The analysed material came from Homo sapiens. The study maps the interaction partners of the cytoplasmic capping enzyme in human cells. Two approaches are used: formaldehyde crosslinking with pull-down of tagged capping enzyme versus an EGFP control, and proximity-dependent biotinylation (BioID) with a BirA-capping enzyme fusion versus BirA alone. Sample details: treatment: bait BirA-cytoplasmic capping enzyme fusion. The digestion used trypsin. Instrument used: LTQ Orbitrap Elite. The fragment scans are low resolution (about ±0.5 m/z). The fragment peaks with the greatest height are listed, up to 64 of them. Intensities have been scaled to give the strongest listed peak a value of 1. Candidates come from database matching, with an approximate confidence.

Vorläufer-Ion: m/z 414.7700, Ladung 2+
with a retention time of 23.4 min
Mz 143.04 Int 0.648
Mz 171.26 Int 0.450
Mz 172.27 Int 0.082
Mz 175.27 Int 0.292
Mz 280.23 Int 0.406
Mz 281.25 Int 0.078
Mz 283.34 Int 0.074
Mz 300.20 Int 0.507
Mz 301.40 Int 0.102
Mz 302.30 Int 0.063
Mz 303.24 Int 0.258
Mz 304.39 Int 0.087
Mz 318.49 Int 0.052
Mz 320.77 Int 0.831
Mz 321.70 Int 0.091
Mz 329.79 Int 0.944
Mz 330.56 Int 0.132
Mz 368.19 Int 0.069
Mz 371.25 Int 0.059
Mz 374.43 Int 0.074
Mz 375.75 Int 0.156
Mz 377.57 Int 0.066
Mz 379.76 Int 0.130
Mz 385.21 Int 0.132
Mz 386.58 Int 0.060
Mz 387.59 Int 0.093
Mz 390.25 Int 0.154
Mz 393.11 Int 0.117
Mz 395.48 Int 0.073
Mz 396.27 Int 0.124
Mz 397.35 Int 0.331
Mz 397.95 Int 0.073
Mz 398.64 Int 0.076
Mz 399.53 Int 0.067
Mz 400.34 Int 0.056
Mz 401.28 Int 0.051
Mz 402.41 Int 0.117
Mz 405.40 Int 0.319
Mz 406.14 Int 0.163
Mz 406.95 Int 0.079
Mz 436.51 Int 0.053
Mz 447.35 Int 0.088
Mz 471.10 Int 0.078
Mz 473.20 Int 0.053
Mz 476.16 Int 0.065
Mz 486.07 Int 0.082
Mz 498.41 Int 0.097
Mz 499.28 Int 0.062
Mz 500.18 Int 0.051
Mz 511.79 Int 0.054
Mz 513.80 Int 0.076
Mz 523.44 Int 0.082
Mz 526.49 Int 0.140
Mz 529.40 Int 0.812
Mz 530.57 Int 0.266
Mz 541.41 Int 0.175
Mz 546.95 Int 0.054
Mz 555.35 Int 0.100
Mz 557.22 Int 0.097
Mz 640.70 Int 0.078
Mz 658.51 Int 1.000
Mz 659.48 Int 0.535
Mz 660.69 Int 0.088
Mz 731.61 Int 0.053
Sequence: GIEIIKR (0.95)
Elemental formula: C37H69N11O10
Monoisotopic mass: 827.5229 Da
Error: +3.1 ppm
Cleavages seen: 4 of 6
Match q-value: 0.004
Protein match: 60 kDa heat shock protein, mitochondrial (HSPD1, P10809)
Location: 464-470
Measured neutral mass: 827.525 Da
Order not shown by the fragments: G1-I2
Ion assignments:
143.04,a2
171.26,b2
175.27,y1
300.20,b3
303.24,y2
329.79,y5++
405.40,prec-H2O++
526.49,b5
529.40,y4
530.57,y4 isotope
658.51,y5
659.48,y5 isotope